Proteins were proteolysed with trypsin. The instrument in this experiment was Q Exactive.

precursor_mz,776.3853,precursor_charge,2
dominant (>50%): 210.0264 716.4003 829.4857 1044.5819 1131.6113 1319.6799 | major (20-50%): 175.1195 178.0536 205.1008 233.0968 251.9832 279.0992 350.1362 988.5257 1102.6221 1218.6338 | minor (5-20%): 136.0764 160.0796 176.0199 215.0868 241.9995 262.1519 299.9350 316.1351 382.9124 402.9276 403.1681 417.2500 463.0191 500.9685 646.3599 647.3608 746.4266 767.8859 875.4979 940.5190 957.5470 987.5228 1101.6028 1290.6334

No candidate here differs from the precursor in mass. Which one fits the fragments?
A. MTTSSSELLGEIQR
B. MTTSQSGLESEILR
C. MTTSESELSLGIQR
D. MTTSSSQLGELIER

D
Matching b and y ions: 7 for A, 5 for B, 5 for C and 10 for D.

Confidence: almost certain, 99%
Matched peaks: 175.1195: y1 +R | 417.2500: y3 +IE | 716.4003: y6 +GEL | 829.4857: y7 +L | 957.5470: y8 +Q | 1044.5819: y9 +S | 1131.6113: y10 +S | 1218.6338: y11 +S | 1319.6799: y12 +T | 233.0968: b2 +MT | 940.5190: y8-NH3 | 215.0868: b2-H2O | 316.1351: b3-H2O | 403.1681: b4-H2O | 205.1008: a2 | 767.8859: prec-NH3^2